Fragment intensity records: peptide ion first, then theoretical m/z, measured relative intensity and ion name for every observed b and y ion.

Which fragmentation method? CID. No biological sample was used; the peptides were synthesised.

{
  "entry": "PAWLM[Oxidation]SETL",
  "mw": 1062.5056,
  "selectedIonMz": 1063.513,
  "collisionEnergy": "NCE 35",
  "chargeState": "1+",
  "ions": {"355.18": [0.10, "b(3)"], "468.26": [0.20, "b(4)"], "596.26": [0.10, "y(5)"], "615.30": [0.42, "b(5)"], "702.33": [0.09, "b(6)"], "709.34": [0.16, "y(6)"], "831.37": [0.90, "b(7)"], "895.42": [0.21, "y(7)"], "932.42": [1.00, "b(8)"]}
}

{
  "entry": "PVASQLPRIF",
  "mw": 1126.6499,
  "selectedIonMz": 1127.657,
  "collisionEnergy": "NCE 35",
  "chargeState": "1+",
  "ions": {"355.20": [0.02, "b(4)"], "435.27": [0.01, "y(3)"], "483.26": [0.12, "b(5)"], "532.32": [0.27, "y(4)"], "596.34": [0.26, "b(6)"], "645.41": [0.13, "y(5)"], "693.39": [0.01, "b(7)"], "773.47": [0.08, "y(6)"], "849.49": [1.00, "b(8)"], "860.50": [0.09, "y(7)"], "931.54": [0.07, "y(8)"], "962.58": [0.56, "b(9)"], "1030.60": [0.04, "y(9)"]}
}

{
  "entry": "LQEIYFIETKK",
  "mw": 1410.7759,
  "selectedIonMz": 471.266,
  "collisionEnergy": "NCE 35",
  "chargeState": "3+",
  "ions": {"242.15": [0.10, "b(2)"], "309.69": [0.02, "y(5)++"], "371.19": [0.01, "b(3)"], "376.26": [0.03, "y(3)"], "383.23": [0.04, "y(6)++"], "464.76": [0.02, "y(7)++"], "484.28": [0.02, "b(4)"], "505.30": [0.09, "y(4)"], "521.30": [0.07, "y(8)++"], "585.82": [1.00, "y(9)++"], "618.38": [0.05, "y(5)"], "647.34": [0.03, "b(5)"], "649.85": [0.31, "y(10)++"], "765.45": [0.03, "y(6)"], "794.41": [0.05, "b(6)"], "928.51": [0.02, "y(7)"]}
}

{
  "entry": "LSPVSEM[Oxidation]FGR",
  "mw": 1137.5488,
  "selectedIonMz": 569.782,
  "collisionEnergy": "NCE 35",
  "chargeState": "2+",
  "ions": {"201.12": [0.01, "b(2)"], "379.21": [0.02, "y(3)"], "397.24": [0.02, "b(4)"], "469.72": [1.00, "y(8)++"], "513.24": [0.06, "y(9)++"], "526.24": [0.02, "y(4)"], "655.29": [0.03, "y(5)"], "742.32": [0.15, "y(6)"], "841.39": [0.02, "y(7)"], "938.44": [0.11, "y(8)"]}
}